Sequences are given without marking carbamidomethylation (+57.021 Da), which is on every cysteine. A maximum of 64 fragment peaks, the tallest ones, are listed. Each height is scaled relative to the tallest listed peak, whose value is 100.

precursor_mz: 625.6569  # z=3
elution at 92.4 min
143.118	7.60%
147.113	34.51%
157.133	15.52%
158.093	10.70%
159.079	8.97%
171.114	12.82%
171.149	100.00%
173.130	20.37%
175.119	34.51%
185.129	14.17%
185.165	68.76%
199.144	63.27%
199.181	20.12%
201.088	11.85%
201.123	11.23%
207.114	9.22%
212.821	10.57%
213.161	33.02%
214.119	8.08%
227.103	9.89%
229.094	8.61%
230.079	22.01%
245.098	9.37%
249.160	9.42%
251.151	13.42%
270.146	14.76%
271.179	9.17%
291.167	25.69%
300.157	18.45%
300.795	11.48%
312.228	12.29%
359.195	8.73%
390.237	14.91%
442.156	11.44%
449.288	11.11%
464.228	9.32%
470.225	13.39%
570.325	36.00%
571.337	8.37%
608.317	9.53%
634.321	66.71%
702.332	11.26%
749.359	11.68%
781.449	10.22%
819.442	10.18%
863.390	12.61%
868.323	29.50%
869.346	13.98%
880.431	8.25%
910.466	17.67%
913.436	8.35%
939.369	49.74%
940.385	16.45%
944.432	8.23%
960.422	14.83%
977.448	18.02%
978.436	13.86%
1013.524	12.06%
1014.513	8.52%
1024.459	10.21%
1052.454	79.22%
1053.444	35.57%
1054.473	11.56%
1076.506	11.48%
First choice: LVTSVAEVVNNDPM[Oxidation]VGSK [confident]
Elemental formula: C79H135N21O29S; Monoisotopic mass: 1873.9455 Da; Bonds covered: 10 of 17; Taxon: Rattus norvegicus
Fragment matches: 147.11 -> y1 | 291.17 -> y3 | 390.24 -> y4 | 634.32 -> y6 | 749.36 -> y7 | 863.39 -> y8 | 977.45 -> y9 | 1076.51 -> y10 | 213.16 -> b2 | 571.34 -> b6 | 570.33 -> y6-CH4SO | 913.44 -> y9-CH4SO | 960.42 -> y9-NH3 | 781.45 -> b8-H2O | 185.17 -> a2 | 300.16 -> internal VAE | 359.20 -> internal TSVA

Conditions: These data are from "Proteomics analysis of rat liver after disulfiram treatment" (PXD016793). The sample analysed here came from Rattus norvegicus. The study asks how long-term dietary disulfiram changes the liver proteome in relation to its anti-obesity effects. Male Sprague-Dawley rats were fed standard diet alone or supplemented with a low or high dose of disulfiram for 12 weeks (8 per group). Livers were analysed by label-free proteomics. Recorded for this sample: strain: Sprague-Dawley; material: liver; treatment: none (standard diet alone); dose: 0 mg/kg body weight; medium: standard diet; time: 12 weeks. The protease here was trypsin. Acquisition: HCD on Q Exactive.